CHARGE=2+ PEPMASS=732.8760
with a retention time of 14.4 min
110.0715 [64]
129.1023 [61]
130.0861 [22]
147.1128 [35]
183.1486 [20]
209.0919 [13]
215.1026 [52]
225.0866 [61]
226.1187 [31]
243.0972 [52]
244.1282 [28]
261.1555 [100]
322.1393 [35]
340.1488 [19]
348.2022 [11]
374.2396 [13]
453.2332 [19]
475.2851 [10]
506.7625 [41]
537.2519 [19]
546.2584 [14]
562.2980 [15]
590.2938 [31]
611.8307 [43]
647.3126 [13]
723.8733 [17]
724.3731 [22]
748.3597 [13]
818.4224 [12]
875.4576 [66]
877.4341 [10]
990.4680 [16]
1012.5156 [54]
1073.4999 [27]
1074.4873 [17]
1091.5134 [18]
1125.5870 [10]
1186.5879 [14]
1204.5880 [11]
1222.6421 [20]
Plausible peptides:
1. [+26.0157]-ESPLHGTQNTINK, 0.90
Mass error: +0.4 ppm
Share of listed intensity explained: 93%
Organism: Gallus gallus
Measured neutral mass: 1463.737 Da
Order not fixed by the main ion series: E1-S2, Q8-N9
Peak annotations: 110.0715 -> imm(H), 129.1023 -> y1-H2O, 130.0861 -> y1-NH3, 147.1128 -> y1, 215.1026 -> a2, 225.0866 -> b2-H2O, 243.0972 -> b2, 244.1282 -> y2-NH3, 261.1555 -> y2, 322.1393 -> b3-H2O, 340.1488 -> b3, 348.2022 -> PLH internal, 374.2396 -> y3, 453.2332 -> b4, 475.2851 -> y4, 506.7625 -> y9++, 537.2519 -> b10-H2O++, 546.2584 -> b10++, 562.2980 -> a5, 590.2938 -> b5, 611.8307 -> y11++, 647.3126 -> b6, 723.8733 -> precursor-H2O++, 724.3731 -> precursor-H2O++ isotope, 748.3597 -> b7, 875.4576 -> y8, 990.4680 -> b9, 1012.5156 -> y9, 1073.4999 -> b10-H2O, 1074.4873 -> b10-NH3, 1091.5134 -> b10, 1125.5870 -> y10, 1186.5879 -> b11-H2O, 1204.5880 -> b11, 1222.6421 -> y11

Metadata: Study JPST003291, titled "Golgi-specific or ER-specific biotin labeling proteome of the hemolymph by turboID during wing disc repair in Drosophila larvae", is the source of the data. The sample was taken from Drosophila melanogaster. The sample: material: larval hemolymph; genotype: fat body Mgat2-V5-TurboID (Golgi-targeted); treatment: wing disc ablation. The digesting enzyme was trypsin. Instrument used: Q Exactive. Fragmentation used: HCD.